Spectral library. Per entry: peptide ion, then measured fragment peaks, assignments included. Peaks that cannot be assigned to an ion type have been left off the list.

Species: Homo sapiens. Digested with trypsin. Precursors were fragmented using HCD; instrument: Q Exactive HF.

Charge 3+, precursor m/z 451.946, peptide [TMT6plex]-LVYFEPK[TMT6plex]
(752.454,8) = b4
(724.459,9) = a4
(605.386,51) = b3
(584.360,4) = y3-H2O
(577.391,15) = a3
(473.328,66) = y2
(442.322,79) = b2
(414.328,12) = a2
(376.276,63) = y1
(343.254,58) = b1
(315.259,21) = a1
(237.168,23) = y2²⁺
(230.170,73) = tag ion
(136.076,26) = Imm-Y
(120.081,100) = Imm-F
Conf.: 0.98

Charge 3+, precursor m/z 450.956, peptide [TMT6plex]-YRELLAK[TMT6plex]
(887.519,9) = b5-NH3
(802.524,10) = y5
(774.435,39) = b4-NH3
(673.481,11) = y4
(661.351,95) = b3-NH3
(560.397,34) = y3
(532.308,34) = b2-NH3
(452.776,7) = b5²⁺
(447.313,100) = y2
(396.234,9) = b4²⁺
(393.233,16) = b1
(376.276,50) = y1
(339.692,20) = b3²⁺
(275.171,27) = b2²⁺
(230.170,66) = tag ion
(136.076,12) = Imm-Y
Conf.: 0.99